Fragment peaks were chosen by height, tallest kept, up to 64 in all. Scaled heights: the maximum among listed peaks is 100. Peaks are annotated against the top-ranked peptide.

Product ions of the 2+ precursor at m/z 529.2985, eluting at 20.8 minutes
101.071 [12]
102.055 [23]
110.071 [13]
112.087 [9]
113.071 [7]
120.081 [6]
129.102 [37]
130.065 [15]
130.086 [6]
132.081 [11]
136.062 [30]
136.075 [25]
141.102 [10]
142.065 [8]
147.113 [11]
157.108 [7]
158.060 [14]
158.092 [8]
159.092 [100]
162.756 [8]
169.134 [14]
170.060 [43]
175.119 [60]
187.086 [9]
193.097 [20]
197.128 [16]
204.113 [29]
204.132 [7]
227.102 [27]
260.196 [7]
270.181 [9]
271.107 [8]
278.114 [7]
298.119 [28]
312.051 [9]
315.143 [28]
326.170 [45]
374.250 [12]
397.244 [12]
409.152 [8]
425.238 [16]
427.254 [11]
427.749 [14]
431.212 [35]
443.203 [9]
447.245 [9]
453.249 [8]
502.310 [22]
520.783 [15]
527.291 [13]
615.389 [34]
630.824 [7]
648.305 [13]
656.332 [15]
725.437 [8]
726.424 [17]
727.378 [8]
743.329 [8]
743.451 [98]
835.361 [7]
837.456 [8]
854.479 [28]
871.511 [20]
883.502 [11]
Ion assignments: y1 +R (175.12), y3 +AK (374.25), y4 +Q (502.31), y5 +L (615.39), y6 +Q (743.45), y7 +Q (871.51), b2 +WQ (315.14), b3 +Q (443.20), y1-H2O (157.11), y1-NH3 (158.09), y6-NH3 (726.42), y7-NH3 (854.48), y7-NH3++ (427.75), b2-NH3 (298.12), parent-NH3++ (520.78), imm Q (101.07), imm R-NH3 (112.09), imm W (159.09)
Best hit: WQQLQAKR [confident, 99%]
Mods: none
Calculated mass: 1056.5829 Da
Error: -0.4 ppm
Bond coverage: 6 of 7
Protein match: Pre-mRNA-processing-splicing factor 8 (PRPF8, Q6P2Q9)
Neutral mass: 1056.582 Da
Residues the ladder does not order: A6-K7

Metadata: The sample under study is from Homo sapiens. Recorded for this sample: treatment: untreated. Digestion: trypsin. Measured on Orbitrap Exploris 240 (HCD).